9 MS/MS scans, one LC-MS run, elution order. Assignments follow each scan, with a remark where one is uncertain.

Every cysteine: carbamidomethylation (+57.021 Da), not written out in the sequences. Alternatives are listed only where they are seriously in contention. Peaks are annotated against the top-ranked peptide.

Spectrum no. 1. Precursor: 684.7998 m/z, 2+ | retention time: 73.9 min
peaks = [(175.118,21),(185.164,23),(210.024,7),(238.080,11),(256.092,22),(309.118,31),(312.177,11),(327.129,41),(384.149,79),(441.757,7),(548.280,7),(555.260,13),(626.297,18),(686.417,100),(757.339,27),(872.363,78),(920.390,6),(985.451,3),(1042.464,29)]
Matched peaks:
175.118	y(1)
312.177	y(2)
555.260	y(4)
626.297	y(5)
757.339	y(6)
872.363	y(7)
985.451	y(8)
1042.464	y(9)
256.092	b(3)
327.129	b(4)
384.149	b(5)
238.080	b(3)-H2O
309.118	b(4)-H2O
Peptide matches:
1) AN(-17.03)SAGIDMANEHR (70%)
2) other (30%)

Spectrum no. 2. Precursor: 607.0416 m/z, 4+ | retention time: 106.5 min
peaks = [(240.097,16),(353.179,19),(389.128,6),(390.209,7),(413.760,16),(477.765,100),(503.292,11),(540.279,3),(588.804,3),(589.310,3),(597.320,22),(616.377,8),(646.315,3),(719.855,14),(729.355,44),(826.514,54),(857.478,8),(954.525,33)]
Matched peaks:
588.804	y(11)++
646.315	y(12)++
719.855	y(13)++
540.279	b(5)
589.310	y(11)++ 13C
Peptide matches:
1) TNQPVMDQAFDNASCVAGNKKK with an M+2 precursor (60%)
2) VEFRQPDDFDEAGFRAGLAER (15%)
3) other (25%)
The fragments do not clearly separate these candidates.

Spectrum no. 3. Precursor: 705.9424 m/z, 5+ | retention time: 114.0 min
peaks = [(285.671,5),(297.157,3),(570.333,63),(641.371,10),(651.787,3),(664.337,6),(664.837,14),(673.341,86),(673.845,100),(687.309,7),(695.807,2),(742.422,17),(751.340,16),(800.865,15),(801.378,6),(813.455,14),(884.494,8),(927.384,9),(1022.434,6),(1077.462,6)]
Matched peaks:
570.333	y(5)
285.671	y(5)++
641.371	y(6)
742.422	y(7)
813.455	y(8)
884.494	y(9)
1077.462	b(9)
651.787	b(11)++
687.309	b(12)++
751.340	b(13)++
800.865	b(14)++
297.157	internal PQA
Peptide matches:
1) MQTDTTRENPQAQVPQAADSNQDLAATAPGQLR with an M+2 precursor (85%)
2) other (15%)
From protein: Ribonucleoside-diphosphate reductase (nrdA, Q88NM8); Residues whose order the peaks leave open: M1-N9, P10-Q11, P15-L24, P29-R33

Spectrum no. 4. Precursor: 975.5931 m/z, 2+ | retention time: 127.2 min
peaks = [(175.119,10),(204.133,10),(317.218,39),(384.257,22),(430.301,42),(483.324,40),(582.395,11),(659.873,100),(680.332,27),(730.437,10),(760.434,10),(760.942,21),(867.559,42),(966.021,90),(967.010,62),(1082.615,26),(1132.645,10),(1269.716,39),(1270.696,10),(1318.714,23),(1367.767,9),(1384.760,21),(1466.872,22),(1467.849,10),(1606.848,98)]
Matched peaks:
204.133	y(2)
317.218	y(3)
430.301	y(4)
867.559	y(8)
1367.767	y(12)
1466.872	y(13)
384.257	b(4)
483.324	b(5)
582.395	b(6)
1082.615	b(10)
760.434	b(14)++
760.942	b(14)++ 13C
Peptide matches:
1) ALKAVVDKEQPQLVILGK with an M+1 precursor (90%)
From protein: Electron transfer flavoprotein subunit beta (etfB, Q88F96); Residues whose order the peaks leave open: A1-A4, D7-Q10, P11-V14, G17-K18

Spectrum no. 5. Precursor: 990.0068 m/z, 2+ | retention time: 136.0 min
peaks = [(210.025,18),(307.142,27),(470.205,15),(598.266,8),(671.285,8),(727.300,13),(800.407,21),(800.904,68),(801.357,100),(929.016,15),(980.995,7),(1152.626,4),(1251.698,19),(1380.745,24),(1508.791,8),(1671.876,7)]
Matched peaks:
307.142	y(2)
470.205	y(3)
598.266	y(4)
727.300	y(5)
1152.626	b(11)
1251.698	b(12)
1380.745	b(13)
1508.791	b(14)
1671.876	b(15)
980.995	p-NH3++
Peptide matches:
1) LSGRPEATVQLVEQYCK with an M+1 precursor (90%)
From protein: Aconitate hydratase (acnA-I, Q88L24); Residues whose order the peaks leave open: L1-L11, C16-K17

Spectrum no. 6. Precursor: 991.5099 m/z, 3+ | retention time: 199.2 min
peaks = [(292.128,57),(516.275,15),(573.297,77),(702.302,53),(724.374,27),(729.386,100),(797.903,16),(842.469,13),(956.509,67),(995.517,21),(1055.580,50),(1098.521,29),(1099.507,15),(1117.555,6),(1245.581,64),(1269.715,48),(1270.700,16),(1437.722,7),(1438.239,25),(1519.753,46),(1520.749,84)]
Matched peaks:
516.275	y(5)
573.297	y(6)
729.386	y(8)
842.469	y(9)
956.509	y(10)
1055.580	y(11)
1269.715	y(13)
292.128	b(2)
1117.555	b(9)
Peptide matches:
1) YQMPAYHLIAADGDGVTLVNIGVGPSNAK with an M+1 precursor (90%)
From protein: AMP nucleosidase (amn, Q88DP5); Residues whose order the peaks leave open: Y1-Q2, M3-I9, A10-V16, T17-L18, G22-V23, P25-K29

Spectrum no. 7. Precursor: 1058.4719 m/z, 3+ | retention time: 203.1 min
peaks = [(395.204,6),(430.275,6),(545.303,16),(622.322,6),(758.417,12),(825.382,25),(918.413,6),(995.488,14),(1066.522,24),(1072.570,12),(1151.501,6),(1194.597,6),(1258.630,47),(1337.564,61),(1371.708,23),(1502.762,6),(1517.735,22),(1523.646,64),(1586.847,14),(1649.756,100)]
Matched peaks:
395.204	y(3)
622.322	y(5)
995.488	y(8)
1066.522	y(9)
1194.597	y(10)
1649.756	y(14)
825.382	y(14)++
918.413	y(15)++
1151.501	b(10)
1337.564	b(11)
1523.646	b(12)
Peptide matches:
1) EVSREGDQYSWWPDNEQAEMLNLGYR with an M+1 precursor (90%)
From protein: Catabolite repression control protein (PP_5292, Q88C91); Residues whose order the peaks leave open: E1-S10, P13-E16, E19-L21, N22-L23, G24-R26

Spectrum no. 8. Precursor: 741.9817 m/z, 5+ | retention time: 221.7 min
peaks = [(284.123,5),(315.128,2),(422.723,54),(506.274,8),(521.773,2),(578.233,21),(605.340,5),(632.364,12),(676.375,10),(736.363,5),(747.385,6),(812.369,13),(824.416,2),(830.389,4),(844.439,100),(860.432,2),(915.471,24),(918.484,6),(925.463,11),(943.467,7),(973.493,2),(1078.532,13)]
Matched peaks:
632.364	y(6)
747.385	y(7)
844.439	y(8)
422.723	y(8)++
915.471	y(9)
1078.532	y(10)
830.389	b(8)
943.467	b(9)
812.369	b(8)-H2O
925.463	b(9)-H2O
284.123	internal PAD
315.128	internal AEN
Peptide matches:
1) TLAENEATIVAELNAVQGKPADIGGYYAPDAELTAK with an M+2 precursor (55%)
2) other (45%)

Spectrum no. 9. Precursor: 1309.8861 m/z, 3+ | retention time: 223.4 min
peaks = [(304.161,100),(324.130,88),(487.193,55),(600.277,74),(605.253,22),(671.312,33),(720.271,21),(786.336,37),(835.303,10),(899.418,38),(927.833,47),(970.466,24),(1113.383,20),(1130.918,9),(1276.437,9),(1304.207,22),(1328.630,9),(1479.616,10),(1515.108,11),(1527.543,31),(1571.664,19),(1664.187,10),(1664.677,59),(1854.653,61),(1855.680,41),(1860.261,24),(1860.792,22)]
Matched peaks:
304.161	y(2)
605.253	y(5)
720.271	y(6)
835.303	y(7)
1113.383	y(9)
1276.437	y(10)
1527.543	y(13)
1854.653	y(16)
927.833	y(16)++
1479.616	y(25)++
1515.108	y(26)++
1571.664	y(27)++
1664.677	y(29)++
1860.261	y(32)++
324.130	b(3)
487.193	b(4)
600.277	b(5)
671.312	b(6)
786.336	b(7)
899.418	b(8)
970.466	b(9)
1304.207	p-NH3+++
Peptide matches:
1) AHDYIADLADQLNLIEYN(+0.98)PDDGGHYYDDDEGDER (60%)
2) AHDYIADLADQLN(+0.98)LIEYNPDDGGHYYDDDEGDER (20%)
3) AHDYIADLADQ(+0.98)LNLIEYNPDDGGHYYDDDEGDER (5%)
4) other (15%)
The peaks do not settle the modification site.
From protein: Uncharacterized protein (PP_0641, Q88Q57)

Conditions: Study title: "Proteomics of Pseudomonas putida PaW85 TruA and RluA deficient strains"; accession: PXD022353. The sample under study is from Pseudomonas putida KT2440. Recorded for this sample: strain: PaW85 (KT2440 isogenic); material: whole cells; genotype: rluA deletion; medium: M9 glucose + casamino acids; time: mid-log phase. Protein digestion was performed with trypsin. Spectra were acquired on LTQ Orbitrap XL.